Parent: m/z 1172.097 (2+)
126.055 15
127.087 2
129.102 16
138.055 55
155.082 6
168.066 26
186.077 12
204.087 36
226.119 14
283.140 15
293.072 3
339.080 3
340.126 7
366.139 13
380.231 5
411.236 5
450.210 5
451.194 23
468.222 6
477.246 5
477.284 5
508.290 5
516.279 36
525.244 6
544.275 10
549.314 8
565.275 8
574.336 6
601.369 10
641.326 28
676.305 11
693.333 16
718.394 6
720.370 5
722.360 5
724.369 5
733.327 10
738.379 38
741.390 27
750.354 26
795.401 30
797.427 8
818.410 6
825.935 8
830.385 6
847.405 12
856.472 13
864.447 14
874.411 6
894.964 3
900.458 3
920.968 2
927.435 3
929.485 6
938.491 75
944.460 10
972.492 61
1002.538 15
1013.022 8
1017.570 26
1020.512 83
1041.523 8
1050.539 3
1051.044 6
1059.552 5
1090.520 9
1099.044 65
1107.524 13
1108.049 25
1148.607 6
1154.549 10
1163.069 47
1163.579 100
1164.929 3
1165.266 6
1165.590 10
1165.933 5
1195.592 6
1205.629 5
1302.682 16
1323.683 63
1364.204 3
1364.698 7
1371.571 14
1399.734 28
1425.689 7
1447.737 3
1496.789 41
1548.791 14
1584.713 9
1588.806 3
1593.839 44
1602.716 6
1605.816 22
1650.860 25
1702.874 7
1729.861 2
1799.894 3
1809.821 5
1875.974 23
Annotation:
  544.28 y5
  641.33 y6
  738.38 y7
  795.40 y8
  1020.51 y10
  1148.61 y11
  1205.63 y12
  1302.68 y13
  1399.73 y14
  1496.79 y15
  1593.84 y16
  797.43 y16^2+
  1650.86 y17
  825.94 y17^2+
  1875.97 y19
  938.49 y19^2+
  1002.54 y20^2+
  1059.55 y21^2+
  340.13 b4
  468.22 b5
  565.28 b6
  693.33 b7
  750.35 b8
  847.41 b9
  944.46 b10
  1041.52 b11
  1195.59 b13
  1323.68 b14
  1548.79 b16
  1605.82 b17
  1702.87 b18
  900.46 b19^2+
  1013.02 b21^2+
  1099.04 b23^2+
  129.10 y1-18
  720.37 y7-18
  929.49 y19-18^2+
  1051.04 y21-17^2+
  450.21 b5-18
  451.19 b5-17
  676.31 b7-17
  733.33 b8-17
  830.39 b9-17
  927.44 b10-17
  722.36 a8
  1163.58 prec-17^2+
  127.09 internal-GP-28
  155.08 internal-GP
  226.12 internal-PQ
  283.14 internal-PQG
  380.23 internal-PPGK
  411.24 internal-KPQG
  477.25 internal-PQGPP
  477.28 internal-PPPGK
  508.29 internal-PGKPQ
  574.34 internal-PPPPGK
Interpretation: (pyro)-QGGNKPQGPPPPGKPQGPPPQGDK
Probability correct: 99%
Share of listed intensity explained: 64%
Residues the ladder does not order: Q1-G3, P15-Q16, P20-Q21, G22-D23

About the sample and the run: The sample was prepared from Homo sapiens. Conditions of this sample: material: stimulated saliva; extract: LysC and trypsin digest; method: nano-LC C18 reversed phase, Q Exactive HF, top12 DDA HCD. The method of fragmentation was HCD.